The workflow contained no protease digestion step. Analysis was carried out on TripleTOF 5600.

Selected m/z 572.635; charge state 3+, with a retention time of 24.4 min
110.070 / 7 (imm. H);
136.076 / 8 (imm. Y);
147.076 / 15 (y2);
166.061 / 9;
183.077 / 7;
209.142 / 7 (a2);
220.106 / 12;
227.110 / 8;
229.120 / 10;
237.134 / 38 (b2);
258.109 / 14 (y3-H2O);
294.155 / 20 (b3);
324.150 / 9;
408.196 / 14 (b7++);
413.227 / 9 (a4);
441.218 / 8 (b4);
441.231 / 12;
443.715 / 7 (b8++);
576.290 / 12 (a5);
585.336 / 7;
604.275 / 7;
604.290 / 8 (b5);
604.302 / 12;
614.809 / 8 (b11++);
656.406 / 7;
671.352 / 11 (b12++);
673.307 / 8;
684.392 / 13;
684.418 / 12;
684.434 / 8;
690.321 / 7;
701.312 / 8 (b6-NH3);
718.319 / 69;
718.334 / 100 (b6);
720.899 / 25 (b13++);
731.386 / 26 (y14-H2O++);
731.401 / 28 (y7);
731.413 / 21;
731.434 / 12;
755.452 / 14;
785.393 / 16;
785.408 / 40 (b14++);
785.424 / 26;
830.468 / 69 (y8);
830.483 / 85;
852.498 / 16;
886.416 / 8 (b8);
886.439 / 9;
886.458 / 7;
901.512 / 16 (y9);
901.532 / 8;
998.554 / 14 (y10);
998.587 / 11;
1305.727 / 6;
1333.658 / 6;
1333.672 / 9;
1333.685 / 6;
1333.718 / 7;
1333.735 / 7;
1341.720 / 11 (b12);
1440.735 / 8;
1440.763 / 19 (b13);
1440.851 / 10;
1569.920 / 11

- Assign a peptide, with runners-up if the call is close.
  * VHGFYNPAVSRIVEAG - very high